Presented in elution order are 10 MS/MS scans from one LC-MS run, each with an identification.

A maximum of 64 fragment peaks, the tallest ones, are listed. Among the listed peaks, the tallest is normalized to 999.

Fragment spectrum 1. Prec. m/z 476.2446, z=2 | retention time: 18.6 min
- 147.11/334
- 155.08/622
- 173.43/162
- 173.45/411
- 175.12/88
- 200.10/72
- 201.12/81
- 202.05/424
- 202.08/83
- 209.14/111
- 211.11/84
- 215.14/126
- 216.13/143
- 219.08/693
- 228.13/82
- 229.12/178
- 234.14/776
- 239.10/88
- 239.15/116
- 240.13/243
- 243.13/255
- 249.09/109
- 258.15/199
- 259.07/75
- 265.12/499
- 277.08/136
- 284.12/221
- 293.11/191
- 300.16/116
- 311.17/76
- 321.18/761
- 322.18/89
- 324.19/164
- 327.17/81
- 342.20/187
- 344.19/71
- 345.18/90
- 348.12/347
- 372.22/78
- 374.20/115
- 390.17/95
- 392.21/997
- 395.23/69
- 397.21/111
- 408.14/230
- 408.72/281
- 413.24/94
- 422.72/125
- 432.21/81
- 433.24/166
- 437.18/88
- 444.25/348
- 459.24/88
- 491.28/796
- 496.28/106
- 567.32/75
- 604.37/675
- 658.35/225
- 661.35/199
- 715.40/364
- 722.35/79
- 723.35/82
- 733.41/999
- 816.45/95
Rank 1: AM(+15.99)ELVASSK
Est. probability: 99%
Precursor mass error: +0.4 ppm; Protein: ATP synthase gamma chain (atpG, Q180W7); Neutral mass: 950.475 Da
Explained peaks: 147.11 -> y1, 234.14 -> y2, 321.18 -> y3, 392.21 -> y4, 491.28 -> y5, 604.37 -> y6, 733.41 -> y7, 219.08 -> b2, 348.12 -> b3, 216.13 -> y2-H2O, 374.20 -> y4-H2O, 715.40 -> y7-H2O, 816.45 -> y8-CH4SO, 432.21 -> y8-NH3++, 155.08 -> b2-CH4SO, 284.12 -> b3-CH4SO, 397.21 -> b4-CH4SO, 496.28 -> b5-CH4SO, 567.32 -> b6-CH4SO, 444.25 -> p-CH4SO++, 215.14 -> EL-CO internal, 243.13 -> EL internal, 249.09 -> M(+15.99)E-CO internal, 259.07 -> M(+15.99)E-H2O internal, 277.08 -> M(+15.99)E internal, 324.19 -> ELV-H2O internal, 342.20 -> ELV internal, 345.18 -> VASS internal, 390.17 -> M(+15.99)EL internal, 413.24 -> ELVA internal

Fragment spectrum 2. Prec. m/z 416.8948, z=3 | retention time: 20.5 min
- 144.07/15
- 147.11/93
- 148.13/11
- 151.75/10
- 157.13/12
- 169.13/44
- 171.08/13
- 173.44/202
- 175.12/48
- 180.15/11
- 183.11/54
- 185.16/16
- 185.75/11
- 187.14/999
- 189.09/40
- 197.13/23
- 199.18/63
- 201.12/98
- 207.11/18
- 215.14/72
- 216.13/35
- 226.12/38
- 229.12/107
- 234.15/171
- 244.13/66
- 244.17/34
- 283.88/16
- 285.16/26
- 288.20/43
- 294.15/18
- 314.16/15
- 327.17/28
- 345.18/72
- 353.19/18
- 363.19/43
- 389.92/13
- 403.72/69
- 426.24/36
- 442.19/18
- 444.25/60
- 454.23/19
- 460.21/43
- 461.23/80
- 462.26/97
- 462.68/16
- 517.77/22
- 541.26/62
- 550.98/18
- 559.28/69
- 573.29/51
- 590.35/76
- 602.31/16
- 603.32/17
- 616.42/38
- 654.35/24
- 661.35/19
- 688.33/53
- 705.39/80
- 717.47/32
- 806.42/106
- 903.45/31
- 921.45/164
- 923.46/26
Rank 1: TIIDTDKVESK
Est. probability: 99%
Precursor mass error: +1.3 ppm; Protein: asparaginase (ansB, Q182K2); Neutral mass: 1247.663 Da
Explained peaks: 147.11 -> y1, 234.15 -> y2, 363.19 -> y3, 462.26 -> y4, 590.35 -> y5, 705.39 -> y6, 806.42 -> y7, 403.72 -> y7++, 921.45 -> y8, 461.23 -> y8++, 517.77 -> y9++, 215.14 -> b2, 216.13 -> y2-H2O, 345.18 -> y3-H2O, 444.25 -> y4-H2O, 903.45 -> y8-H2O, 197.13 -> b2-H2O, 187.14 -> a2, 201.12 -> ID-CO internal, 229.12 -> ID internal, 244.13 -> DK internal

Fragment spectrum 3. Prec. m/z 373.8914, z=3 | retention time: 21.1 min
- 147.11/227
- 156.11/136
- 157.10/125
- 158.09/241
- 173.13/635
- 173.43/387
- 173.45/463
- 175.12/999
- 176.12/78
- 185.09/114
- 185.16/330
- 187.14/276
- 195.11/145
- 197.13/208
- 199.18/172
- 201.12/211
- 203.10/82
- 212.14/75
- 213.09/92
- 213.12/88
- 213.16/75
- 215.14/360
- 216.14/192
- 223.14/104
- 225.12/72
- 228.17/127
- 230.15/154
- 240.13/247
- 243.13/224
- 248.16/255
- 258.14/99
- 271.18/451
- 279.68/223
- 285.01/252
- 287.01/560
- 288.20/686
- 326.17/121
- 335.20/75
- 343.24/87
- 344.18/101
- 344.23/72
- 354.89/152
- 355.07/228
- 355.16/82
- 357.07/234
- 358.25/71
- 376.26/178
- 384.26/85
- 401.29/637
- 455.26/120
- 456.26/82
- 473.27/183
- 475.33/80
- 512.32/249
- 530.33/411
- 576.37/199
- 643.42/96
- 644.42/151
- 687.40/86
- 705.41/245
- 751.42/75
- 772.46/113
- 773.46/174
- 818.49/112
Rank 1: TTVLETVKTK
Est. probability: 90%
Precursor mass error: -2.1 ppm; Protein: Alpha-subunit of electron transfer flavoprotein (etfA1, Q188I8); Neutral mass: 1118.652 Da
Explained peaks: 147.11 -> y1, 248.16 -> y2, 376.26 -> y3, 475.33 -> y4, 576.37 -> y5, 705.41 -> y6, 818.49 -> y7, 203.10 -> b2, 230.15 -> y2-H2O, 358.25 -> y3-H2O, 279.68 -> y5-H2O++, 687.40 -> y6-H2O, 185.09 -> b2-H2O
Probably co-isolated: SKKEIELLR, charge 3, m/z 372.56; its peaks: 175.12 -> y1, 216.14 -> b2, 288.20 -> y2, 344.23 -> b3, 401.29 -> y3, 473.27 -> b4, 530.33 -> y4, 772.46 -> y6

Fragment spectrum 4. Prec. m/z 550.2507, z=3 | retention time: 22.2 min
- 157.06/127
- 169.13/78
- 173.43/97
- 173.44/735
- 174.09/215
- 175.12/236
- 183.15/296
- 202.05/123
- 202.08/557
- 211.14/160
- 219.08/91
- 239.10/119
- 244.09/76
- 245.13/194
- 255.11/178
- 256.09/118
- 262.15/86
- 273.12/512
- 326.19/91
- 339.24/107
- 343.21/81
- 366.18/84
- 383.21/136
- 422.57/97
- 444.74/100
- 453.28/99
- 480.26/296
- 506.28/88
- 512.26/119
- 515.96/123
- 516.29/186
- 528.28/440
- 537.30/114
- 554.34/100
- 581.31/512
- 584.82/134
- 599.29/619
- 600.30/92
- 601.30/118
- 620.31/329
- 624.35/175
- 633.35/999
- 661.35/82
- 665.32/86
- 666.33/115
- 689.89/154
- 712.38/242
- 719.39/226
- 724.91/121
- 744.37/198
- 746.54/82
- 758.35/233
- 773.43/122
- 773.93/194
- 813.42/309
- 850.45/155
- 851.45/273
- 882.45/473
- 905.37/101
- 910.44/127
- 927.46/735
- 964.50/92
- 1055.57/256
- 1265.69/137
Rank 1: LSRDDGNM(+15.99)YTFASR
Est. probability: 90%
Precursor mass error: -0.5 ppm; Protein: CRISPR-associated autoregulator DevR family protein protein (CD630_29800, Q184H1); Neutral mass: 1647.730 Da
Explained peaks: 175.12 -> y1, 262.15 -> y2, 480.26 -> y4, 581.31 -> y5, 744.37 -> y6, 758.35 -> b7, 245.13 -> y2-NH3
Probably co-isolated: NSAIPLKNTLSEHAR, charge 3, m/z 550.97; its peaks: 202.08 -> b2, 273.12 -> b3, 512.26 -> y4, 712.38 -> y6, 813.42 -> y7, 1055.57 -> y9

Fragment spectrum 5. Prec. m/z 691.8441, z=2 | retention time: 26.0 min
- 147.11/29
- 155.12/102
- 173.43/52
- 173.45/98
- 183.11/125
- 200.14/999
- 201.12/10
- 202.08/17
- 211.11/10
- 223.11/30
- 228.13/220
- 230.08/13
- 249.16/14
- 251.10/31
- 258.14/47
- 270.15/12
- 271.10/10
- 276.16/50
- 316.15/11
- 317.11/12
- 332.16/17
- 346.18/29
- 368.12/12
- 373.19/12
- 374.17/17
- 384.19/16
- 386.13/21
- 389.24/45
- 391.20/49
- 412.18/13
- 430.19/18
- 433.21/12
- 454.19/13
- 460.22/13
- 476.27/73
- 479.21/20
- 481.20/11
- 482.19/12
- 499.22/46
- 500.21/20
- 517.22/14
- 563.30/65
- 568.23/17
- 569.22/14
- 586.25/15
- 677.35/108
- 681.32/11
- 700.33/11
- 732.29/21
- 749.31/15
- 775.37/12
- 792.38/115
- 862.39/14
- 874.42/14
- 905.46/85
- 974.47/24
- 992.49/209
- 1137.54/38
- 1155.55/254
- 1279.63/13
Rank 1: NIYSLDNSSIEK
Est. probability: 99%
Precursor mass error: +0.8 ppm; Protein: Nicotinate-nucleotide--dimethylbenzimidazole phosphoribosyltransferase (cobT, Q180T6); Neutral mass: 1381.674 Da
Explained peaks: 147.11 -> y1, 276.16 -> y2, 389.24 -> y3, 476.27 -> y4, 563.30 -> y5, 677.35 -> y6, 792.38 -> y7, 905.46 -> y8, 992.49 -> y9, 1155.55 -> y10, 228.13 -> b2, 391.20 -> b3, 258.14 -> y2-H2O, 974.47 -> y9-H2O, 1137.54 -> y10-H2O, 211.11 -> b2-NH3, 373.19 -> b3-H2O, 374.17 -> b3-NH3, 460.22 -> b4-H2O, 200.14 -> a2, 183.11 -> SL-H2O internal, 201.12 -> SL internal, 202.08 -> NS internal, 223.11 -> YS-CO internal, 230.08 -> DN internal, 251.10 -> YS internal, 316.15 -> SLD internal, 317.11 -> DNS internal, 430.19 -> SLDN internal, 479.21 -> YSLD internal

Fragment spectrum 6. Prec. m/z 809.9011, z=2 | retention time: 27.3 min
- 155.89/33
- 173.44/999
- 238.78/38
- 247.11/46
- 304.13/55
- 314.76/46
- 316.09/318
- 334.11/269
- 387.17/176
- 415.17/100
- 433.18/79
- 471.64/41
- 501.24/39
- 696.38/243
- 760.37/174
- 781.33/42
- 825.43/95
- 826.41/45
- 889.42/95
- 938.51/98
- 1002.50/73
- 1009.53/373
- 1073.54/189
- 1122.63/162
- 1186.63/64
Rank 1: EGM(+15.99)VIAIEPM(+15.99)VNAGR
Est. probability: 90%
Precursor mass error: +1.3 ppm; Protein: Methionine aminopeptidase (map1, Q18CI4); Neutral mass: 1617.788 Da
Explained peaks: 760.37 -> y7, 889.42 -> y8, 1002.50 -> y9, 1073.54 -> y10, 1186.63 -> y11, 334.11 -> b3, 433.18 -> b4, 696.38 -> y7-CH4SO, 1122.63 -> y11-CH4SO, 316.09 -> b3-H2O, 415.17 -> b4-H2O, 304.13 -> GM(+15.99)V internal

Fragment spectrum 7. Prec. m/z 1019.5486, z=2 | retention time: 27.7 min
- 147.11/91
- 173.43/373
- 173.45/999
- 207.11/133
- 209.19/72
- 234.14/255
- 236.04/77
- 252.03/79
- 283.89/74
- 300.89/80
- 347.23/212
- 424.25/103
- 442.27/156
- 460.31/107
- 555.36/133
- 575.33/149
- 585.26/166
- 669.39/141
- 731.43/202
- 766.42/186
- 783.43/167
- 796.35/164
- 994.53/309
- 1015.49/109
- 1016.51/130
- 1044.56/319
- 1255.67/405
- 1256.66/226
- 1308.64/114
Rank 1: KAIEINNPNPTDGVDILSK
Est. probability: 99%
Precursor mass error: +4.1 ppm; Protein: Nicotinate-nucleotide--dimethylbenzimidazole phosphoribosyltransferase (cobT, Q180T6); Neutral mass: 2037.083 Da
Explained peaks: 147.11 -> y1, 234.14 -> y2, 347.23 -> y3, 460.31 -> y4, 575.33 -> y5, 731.43 -> y7, 1044.56 -> y10, 1255.67 -> y12, 442.27 -> b4, 555.36 -> b5, 669.39 -> b6, 783.43 -> b7, 994.53 -> b9, 424.25 -> b4-H2O, 766.42 -> b7-NH3, 585.26 -> PTDGVD internal

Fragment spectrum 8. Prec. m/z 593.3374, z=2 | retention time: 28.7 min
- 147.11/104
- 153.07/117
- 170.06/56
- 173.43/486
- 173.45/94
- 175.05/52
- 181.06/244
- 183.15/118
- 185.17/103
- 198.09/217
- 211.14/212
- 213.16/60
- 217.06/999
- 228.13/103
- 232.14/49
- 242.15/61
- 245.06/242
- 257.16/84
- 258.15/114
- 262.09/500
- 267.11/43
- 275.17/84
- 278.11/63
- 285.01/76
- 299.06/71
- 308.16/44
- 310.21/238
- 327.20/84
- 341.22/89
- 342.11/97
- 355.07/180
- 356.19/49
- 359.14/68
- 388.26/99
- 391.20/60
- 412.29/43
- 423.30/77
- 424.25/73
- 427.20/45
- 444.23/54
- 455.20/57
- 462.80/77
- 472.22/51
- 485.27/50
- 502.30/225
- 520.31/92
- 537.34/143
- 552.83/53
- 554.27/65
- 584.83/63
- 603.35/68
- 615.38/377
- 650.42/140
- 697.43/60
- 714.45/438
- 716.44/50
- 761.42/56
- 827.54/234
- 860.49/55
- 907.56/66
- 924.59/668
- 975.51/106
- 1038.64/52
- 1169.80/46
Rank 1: M(+15.99)NPLVINLQK
Est. probability: 99%
Precursor mass error: +1.3 ppm; Protein: Trans-4-hydroxy-L-proline dehydratase activating enzyme (pflE, A0A069AMK2); Neutral mass: 1184.660 Da
Explained peaks: 147.11 -> y1, 275.17 -> y2, 388.26 -> y3, 502.30 -> y4, 615.38 -> y5, 714.45 -> y6, 827.54 -> y7, 924.59 -> y8, 462.80 -> y8++, 1038.64 -> y9, 262.09 -> b2, 359.14 -> b3, 472.22 -> b4, 257.16 -> y2-H2O, 258.15 -> y2-NH3, 485.27 -> y4-NH3, 697.43 -> y6-NH3, 907.56 -> y8-NH3, 198.09 -> b2-CH4SO, 245.06 -> b2-NH3, 342.11 -> b3-NH3, 455.20 -> b4-NH3, 444.23 -> a4, 584.83 -> p-NH3++, 183.15 -> PL-CO internal, 185.17 -> LV-CO internal, 211.14 -> PL internal, 213.16 -> LV internal, 228.13 -> IN internal, 242.15 -> LQ internal, 310.21 -> PLV internal, 327.20 -> VIN internal, 341.22 -> INL internal, 356.19 -> NLQ internal, 423.30 -> PLVI internal, 424.25 -> NPLV internal, 537.34 -> PLVIN internal, 650.42 -> PLVINL internal

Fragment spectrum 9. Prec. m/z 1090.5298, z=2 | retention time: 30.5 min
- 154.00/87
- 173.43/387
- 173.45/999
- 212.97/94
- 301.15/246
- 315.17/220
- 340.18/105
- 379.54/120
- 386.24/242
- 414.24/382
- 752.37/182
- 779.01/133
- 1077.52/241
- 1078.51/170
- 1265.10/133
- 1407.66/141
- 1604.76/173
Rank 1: VSNLVLM(+15.99)GSGEPLDNFENTK
Est. probability: 90%
Precursor mass error: -0.8 ppm; Protein: Probable dual-specificity RNA methyltransferase RlmN (rlmN, Q182S0); Neutral mass: 2179.045 Da
Explained peaks: 752.37 -> y6, 1077.52 -> y9, 1407.66 -> y13, 301.15 -> b3, 414.24 -> b4, 386.24 -> a4, 315.17 -> SNL internal

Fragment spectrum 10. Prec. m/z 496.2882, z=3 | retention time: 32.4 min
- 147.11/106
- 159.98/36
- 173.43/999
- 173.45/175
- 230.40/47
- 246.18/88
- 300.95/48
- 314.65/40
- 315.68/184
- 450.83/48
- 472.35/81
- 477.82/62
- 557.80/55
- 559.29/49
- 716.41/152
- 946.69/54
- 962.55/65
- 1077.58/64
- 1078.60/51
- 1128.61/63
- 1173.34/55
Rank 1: IPAKDFVDEILVK
Est. probability: 99%
Precursor mass error: -1.0 ppm; Protein: Riboflavin biosynthesis protein (ribC, Q18BI2); Neutral mass: 1485.843 Da
Explained peaks: 147.11 -> y1, 246.18 -> y2, 472.35 -> y4, 716.41 -> y6, 962.55 -> y8, 1077.58 -> y9, 1128.61 -> b10, 559.29 -> PAKDF internal

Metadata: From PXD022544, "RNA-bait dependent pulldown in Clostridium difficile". Species of origin: Clostridioides difficile 630. RNA-binding proteins of Clostridium difficile strain 630 were captured from cell lysate with biotinylated bait RNAs on streptavidin beads and identified by mass spectrometry. Conditions of this sample: strain: 630; material: cell lysate; extract: RNA-bait pull-down eluate (streptavidin beads). The digest was prepared with trypsin. Recorded with HCD fragmentation (instrument: Orbitrap Fusion).